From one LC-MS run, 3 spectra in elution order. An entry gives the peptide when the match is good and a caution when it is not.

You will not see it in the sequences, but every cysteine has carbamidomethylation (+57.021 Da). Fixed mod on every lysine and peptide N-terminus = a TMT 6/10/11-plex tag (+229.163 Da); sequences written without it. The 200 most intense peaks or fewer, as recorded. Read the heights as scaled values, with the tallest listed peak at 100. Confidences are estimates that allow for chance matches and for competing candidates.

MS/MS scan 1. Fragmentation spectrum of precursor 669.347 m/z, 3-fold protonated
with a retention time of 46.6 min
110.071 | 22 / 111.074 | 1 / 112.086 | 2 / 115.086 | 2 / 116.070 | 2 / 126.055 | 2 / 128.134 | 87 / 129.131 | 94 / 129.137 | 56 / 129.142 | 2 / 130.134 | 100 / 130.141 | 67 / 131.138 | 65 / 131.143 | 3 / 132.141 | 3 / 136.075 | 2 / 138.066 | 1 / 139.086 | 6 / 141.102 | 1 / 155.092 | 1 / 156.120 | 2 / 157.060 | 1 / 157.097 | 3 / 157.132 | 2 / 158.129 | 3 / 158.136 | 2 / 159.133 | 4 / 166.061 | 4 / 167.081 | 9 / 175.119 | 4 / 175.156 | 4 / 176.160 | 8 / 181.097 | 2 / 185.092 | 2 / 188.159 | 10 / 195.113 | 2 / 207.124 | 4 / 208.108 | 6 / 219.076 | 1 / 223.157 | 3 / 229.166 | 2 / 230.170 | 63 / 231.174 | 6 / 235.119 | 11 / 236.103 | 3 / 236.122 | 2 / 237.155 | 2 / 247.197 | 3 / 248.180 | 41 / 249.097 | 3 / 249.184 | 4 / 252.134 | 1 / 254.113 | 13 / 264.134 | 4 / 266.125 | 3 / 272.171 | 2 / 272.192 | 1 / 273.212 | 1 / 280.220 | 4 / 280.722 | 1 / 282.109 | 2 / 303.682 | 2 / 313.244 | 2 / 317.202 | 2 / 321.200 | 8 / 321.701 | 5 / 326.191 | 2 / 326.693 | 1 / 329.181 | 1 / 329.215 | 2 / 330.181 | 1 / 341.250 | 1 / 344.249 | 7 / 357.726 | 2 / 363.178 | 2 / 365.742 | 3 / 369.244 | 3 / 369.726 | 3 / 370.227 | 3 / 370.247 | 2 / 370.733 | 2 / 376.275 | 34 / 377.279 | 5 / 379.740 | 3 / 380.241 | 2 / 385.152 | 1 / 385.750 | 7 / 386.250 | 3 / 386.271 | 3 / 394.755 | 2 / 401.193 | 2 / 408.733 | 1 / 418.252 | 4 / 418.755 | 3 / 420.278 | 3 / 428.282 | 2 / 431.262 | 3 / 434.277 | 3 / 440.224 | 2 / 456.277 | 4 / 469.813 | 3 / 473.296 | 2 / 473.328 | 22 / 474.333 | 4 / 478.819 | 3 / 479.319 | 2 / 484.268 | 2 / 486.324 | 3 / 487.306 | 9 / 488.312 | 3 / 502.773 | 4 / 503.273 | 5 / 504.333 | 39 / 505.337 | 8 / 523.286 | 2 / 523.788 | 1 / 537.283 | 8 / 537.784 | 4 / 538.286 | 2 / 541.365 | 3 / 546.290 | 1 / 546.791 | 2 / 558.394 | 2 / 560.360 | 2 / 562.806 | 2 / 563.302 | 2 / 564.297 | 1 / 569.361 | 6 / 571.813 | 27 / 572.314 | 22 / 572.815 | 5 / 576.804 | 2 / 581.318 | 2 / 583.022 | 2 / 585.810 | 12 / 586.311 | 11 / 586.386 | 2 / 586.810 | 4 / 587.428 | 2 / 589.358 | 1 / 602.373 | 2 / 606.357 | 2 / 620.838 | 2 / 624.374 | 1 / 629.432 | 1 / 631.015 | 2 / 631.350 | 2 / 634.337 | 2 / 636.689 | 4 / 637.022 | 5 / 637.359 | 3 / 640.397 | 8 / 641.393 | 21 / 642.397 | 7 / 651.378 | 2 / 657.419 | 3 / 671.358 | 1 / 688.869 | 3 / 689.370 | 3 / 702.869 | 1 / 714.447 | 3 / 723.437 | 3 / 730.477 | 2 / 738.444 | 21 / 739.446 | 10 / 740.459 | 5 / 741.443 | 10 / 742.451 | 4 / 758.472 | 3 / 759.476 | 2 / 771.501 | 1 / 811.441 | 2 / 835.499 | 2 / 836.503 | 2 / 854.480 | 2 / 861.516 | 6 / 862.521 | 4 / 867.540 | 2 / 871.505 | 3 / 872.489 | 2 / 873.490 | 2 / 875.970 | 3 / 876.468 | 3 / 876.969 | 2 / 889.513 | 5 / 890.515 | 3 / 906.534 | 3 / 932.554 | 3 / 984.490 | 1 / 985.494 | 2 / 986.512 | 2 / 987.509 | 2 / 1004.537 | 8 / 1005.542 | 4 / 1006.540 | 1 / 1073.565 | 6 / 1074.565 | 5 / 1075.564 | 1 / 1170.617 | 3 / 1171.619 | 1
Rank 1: RSLATMDS[+79.9663]PPHQK
Confidence in the match: confident, 99%
Intensity explained: 71%
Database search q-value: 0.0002
From protein: Mediator of DNA damage checkpoint protein 1 (MDC1, Q14676)
Organism: Homo sapiens
Residues whose order the peaks leave open: none
Fragment ions:
130.134 → reporter ion
129.131 → reporter ion
128.134 → reporter ion
130.141 → reporter ion
131.138 → reporter ion
230.170 → intact tag
129.137 → reporter ion
504.333 → y2
376.275 → y1
110.071 → immonium H
738.444 → y4
641.393 → y3
585.810 → b9-H3PO4++
586.311 → b9-H3PO4++ isotope
235.119 → internal PH
739.446 → y4 isotope
741.443 → b5-NH3
487.306 → y2-NH3
321.200 → y3++
537.283 → b8-H3PO4++
505.337 → y2 isotope
640.397 → b4-NH3
1004.537 → b7
642.397 → y3 isotope
231.174 → intact tag isotope
569.361 → b3-NH3
1073.565 → b8-H3PO4
861.516 → a6
637.022 → precursor-H3PO4+++ isotope
503.273 → b7++ isotope
740.459 → b5-H2O
377.279 → y1 isotope
1074.565 → b8-H3PO4 isotope
889.513 → b6
321.701 → y3++ isotope
537.784 → b8-H3PO4++ isotope
586.810 → b9-H3PO4++ 2nd isotope
502.773 → b7++
207.124 → internal PH-CO
418.252 → y5++
1005.542 → b7 isotope
862.521 → a6 isotope
742.451 → b5-NH3 isotope
456.277 → b2-NH3
636.689 → precursor-H3PO4+++
131.143 → reporter ion
758.472 → b5
266.125 → internal HQ
369.726 → y4++
486.324 → y2-H2O
890.515 → b6 isotope
418.755 → y5++ isotope
657.419 → b4
1170.617 → b9-H3PO4
379.740 → b5++
386.271 → b1
637.359 → precursor-H3PO4+++ 2nd isotope
871.505 → b6-H2O
370.227 → y4++ isotope
488.312 → y2-NH3 isotope
132.141 → reporter ion isotope
730.477 → a5
634.337 → b10-H3PO4++
380.241 → b5++ isotope
987.509 → b7-NH3
237.155 → b2++
558.394 → a3
835.499 → y5
586.386 → b3
836.503 → y5 isotope
129.142 → reporter ion
759.476 → b5 isotope
872.489 → b6-NH3
538.286 → b8-H3PO4++ 2nd isotope
112.086 → immonium R-NH3
329.215 → b4++
236.122 → internal PH isotope
363.178 → internal PHQ
195.113 → internal PP
984.490 → y6-H2O
702.869 → b11-H3PO4++
111.074 → immonium H isotope
1075.564 → b8-H3PO4 2nd isotope
1006.540 → b7 2nd isotope
1171.619 → b9-H3PO4 isotope
629.432 → a4

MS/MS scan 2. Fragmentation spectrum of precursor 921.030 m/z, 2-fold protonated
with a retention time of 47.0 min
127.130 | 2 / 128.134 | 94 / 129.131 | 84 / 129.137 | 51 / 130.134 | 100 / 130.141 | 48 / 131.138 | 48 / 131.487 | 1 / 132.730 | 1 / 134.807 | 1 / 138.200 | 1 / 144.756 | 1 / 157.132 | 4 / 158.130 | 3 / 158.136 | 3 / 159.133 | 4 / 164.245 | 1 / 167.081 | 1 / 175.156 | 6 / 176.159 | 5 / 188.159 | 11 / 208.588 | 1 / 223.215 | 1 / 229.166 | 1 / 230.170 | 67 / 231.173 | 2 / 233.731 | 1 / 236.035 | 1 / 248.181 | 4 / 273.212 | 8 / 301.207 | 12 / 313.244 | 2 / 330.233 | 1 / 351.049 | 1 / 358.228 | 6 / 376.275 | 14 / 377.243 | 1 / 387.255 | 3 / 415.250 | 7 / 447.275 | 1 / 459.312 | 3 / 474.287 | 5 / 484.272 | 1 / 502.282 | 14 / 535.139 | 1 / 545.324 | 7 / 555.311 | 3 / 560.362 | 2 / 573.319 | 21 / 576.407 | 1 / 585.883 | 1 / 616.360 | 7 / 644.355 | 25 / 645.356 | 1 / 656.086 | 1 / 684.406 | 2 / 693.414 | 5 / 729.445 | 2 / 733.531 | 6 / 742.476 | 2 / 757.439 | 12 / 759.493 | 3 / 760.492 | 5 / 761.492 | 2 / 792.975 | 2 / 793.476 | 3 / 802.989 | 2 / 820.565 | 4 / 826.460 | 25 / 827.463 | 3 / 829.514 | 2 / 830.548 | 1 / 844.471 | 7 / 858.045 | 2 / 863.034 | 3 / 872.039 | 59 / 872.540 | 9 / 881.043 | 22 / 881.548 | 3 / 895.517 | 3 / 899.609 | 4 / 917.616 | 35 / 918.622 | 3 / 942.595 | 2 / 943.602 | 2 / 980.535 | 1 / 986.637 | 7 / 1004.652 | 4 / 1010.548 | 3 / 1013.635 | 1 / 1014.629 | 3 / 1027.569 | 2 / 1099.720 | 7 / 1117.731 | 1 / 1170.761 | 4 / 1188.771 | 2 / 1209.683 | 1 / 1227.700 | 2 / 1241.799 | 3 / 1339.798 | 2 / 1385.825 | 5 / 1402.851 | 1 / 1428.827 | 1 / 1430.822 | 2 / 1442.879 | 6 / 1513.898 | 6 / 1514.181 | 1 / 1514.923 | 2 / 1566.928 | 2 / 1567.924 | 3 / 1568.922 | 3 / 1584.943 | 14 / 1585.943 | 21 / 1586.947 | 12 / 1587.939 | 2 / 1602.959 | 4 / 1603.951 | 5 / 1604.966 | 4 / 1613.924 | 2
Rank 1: AGGSAALS[+79.9663]PSKK
Confidence in the match: confident, 99%
Intensity explained: 77%
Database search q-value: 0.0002
From protein: Histone H1.10 (H1-10, Q92522)
Organism: Homo sapiens
Residues whose order the peaks leave open: none
Fragment ions:
130.134 → reporter ion
128.134 → reporter ion
129.131 → reporter ion
230.170 → intact tag
872.039 → precursor-H3PO4++
129.137 → reporter ion
131.138 → reporter ion
130.141 → reporter ion
917.616 → y4
644.355 → b6
826.460 → b8-H3PO4
573.319 → b5
502.282 → b4
376.275 → y1
757.439 → b7
301.207 → b1
872.540 → precursor-H3PO4++ isotope
273.212 → a1
545.324 → a5
1099.720 → y6-H3PO4
616.360 → a6
986.637 → y5-H3PO4
415.250 → b3
733.531 → y2
358.228 → b2
1442.879 → y11-H3PO4
474.287 → a4
820.565 → y3
1170.761 → y7-H3PO4
899.609 → y4-H2O
1241.799 → y8-H3PO4
555.311 → b5-H2O
387.255 → a3
918.622 → y4 isotope
827.463 → b8-H3PO4 isotope
1010.548 → b10-H3PO4
684.406 → b11-H3PO4++
231.173 → intact tag isotope
729.445 → a7
127.130 → reporter ion
484.272 → b4-H2O
330.233 → a2
645.356 → b6 isotope
585.883 → y7-H3PO4++

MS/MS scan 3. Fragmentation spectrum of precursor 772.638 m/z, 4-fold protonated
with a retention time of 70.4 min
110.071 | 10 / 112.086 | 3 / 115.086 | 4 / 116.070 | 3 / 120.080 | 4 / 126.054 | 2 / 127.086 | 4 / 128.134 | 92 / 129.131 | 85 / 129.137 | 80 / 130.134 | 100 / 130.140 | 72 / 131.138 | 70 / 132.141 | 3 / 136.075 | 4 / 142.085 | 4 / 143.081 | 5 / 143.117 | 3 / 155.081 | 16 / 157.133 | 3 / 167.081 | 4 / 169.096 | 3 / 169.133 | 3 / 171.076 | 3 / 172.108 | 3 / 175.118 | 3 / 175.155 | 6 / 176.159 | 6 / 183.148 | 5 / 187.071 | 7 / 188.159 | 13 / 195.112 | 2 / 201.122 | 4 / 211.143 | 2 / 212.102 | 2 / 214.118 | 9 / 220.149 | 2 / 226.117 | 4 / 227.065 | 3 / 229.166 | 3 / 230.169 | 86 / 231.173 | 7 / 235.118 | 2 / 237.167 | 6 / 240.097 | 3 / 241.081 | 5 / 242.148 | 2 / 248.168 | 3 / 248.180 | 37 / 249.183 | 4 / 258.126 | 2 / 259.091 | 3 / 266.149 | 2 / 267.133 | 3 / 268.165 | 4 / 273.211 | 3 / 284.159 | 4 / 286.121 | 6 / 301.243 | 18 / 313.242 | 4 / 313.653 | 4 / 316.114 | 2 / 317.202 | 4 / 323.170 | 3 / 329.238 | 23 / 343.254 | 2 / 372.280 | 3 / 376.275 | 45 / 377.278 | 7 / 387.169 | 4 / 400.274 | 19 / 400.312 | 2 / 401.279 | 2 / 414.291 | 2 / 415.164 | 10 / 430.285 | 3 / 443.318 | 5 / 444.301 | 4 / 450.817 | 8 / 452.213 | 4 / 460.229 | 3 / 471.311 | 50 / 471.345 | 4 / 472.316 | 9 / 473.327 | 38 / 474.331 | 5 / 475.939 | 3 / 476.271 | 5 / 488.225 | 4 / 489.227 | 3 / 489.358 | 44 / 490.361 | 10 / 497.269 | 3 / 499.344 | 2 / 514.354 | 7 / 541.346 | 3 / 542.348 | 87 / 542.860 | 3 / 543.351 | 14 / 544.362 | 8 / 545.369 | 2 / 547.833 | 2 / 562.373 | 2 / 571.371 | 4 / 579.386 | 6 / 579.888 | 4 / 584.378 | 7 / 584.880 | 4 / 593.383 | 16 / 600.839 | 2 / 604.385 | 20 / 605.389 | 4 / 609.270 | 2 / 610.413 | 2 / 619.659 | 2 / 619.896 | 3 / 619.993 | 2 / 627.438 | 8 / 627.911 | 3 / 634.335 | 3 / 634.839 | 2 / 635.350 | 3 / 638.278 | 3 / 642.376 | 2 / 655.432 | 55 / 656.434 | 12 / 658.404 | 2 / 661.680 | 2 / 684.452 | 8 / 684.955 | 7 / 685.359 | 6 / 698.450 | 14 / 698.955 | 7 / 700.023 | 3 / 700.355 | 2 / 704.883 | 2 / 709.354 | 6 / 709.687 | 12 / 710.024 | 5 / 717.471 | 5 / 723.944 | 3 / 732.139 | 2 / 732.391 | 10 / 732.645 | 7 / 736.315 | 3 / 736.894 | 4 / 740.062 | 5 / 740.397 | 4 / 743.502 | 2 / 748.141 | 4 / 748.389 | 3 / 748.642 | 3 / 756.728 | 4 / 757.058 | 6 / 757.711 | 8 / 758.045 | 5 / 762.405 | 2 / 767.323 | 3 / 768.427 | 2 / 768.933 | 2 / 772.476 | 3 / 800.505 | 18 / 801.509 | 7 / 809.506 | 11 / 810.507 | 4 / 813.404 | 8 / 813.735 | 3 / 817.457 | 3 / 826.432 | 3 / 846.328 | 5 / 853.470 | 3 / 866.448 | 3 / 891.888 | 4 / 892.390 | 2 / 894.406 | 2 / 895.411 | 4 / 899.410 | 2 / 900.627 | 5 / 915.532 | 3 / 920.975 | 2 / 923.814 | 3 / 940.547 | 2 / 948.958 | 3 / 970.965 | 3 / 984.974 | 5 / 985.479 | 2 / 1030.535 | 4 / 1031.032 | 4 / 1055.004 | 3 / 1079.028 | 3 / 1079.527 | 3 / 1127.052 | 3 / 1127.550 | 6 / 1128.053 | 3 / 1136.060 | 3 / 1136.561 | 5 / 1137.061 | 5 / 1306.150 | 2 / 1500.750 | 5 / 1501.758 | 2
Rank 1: VAAALPGMESTQDRS[+79.9663]REDM[+15.9949]IDIK
Confidence in the match: tentative, 55%
Runners-up: VAAALPGMES[+79.9663]TQDRSREDM[+15.9949]IDIK, doubtful, 20%; VAAALPGM[+15.9949]ESTQDRS[+79.9663]REDMIDIK, doubtful, 10%; VAAALPGMEST[+79.9663]QDRSREDM[+15.9949]IDIK, doubtful, 10%
The fragments leave the site open.
From protein: Ras-related protein Rab-6A (RAB6A, P20340)
Organism: Homo sapiens
Fragment ions (first sequence):
130.134 → reporter ion
128.134 → reporter ion
542.348 → b4
230.169 → intact tag
129.131 → reporter ion
129.137 → reporter ion
130.140 → reporter ion
131.138 → reporter ion
655.432 → b5
471.311 → b3
376.275 → y1
489.358 → y2
329.238 → b1
604.385 → y3
400.274 → b2
800.505 → y5-CH4SO
301.243 → a1
543.351 → b4 isotope
656.434 → b5 isotope
809.506 → b7
415.164 → internal PGME
490.361 → y2 isotope
214.118 → internal AAA
472.316 → b3 isotope
627.438 → a5
231.173 → intact tag isotope
514.354 → a4
801.509 → y5-CH4SO isotope
377.278 → y1 isotope
286.121 → internal PGM
717.471 → y4
443.318 → a3
1500.750 → b13
748.141 → precursor-H3PO4++++
268.165 → internal LPG
471.345 → y2-H2O
605.389 → y3 isotope
810.507 → b7 isotope
132.141 → reporter ion isotope
748.642 → precursor-H3PO4++++ 2nd isotope
915.532 → y6-CH4SO
112.086 → immonium R-NH3
372.280 → a2
748.389 → precursor-H3PO4++++ isotope
1055.004 → b17++
401.279 → b2 isotope
1501.758 → b13 isotope
940.547 → b8

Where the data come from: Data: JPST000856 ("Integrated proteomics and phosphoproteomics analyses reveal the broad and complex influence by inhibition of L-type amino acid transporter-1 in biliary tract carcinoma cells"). The sample comes from Homo sapiens. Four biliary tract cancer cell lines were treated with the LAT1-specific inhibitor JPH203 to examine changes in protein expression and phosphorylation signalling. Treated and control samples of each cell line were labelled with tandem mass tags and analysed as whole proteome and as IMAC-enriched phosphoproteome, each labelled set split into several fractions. The peptides come from proteins digested with trypsin. The measurements were made on Q Exactive.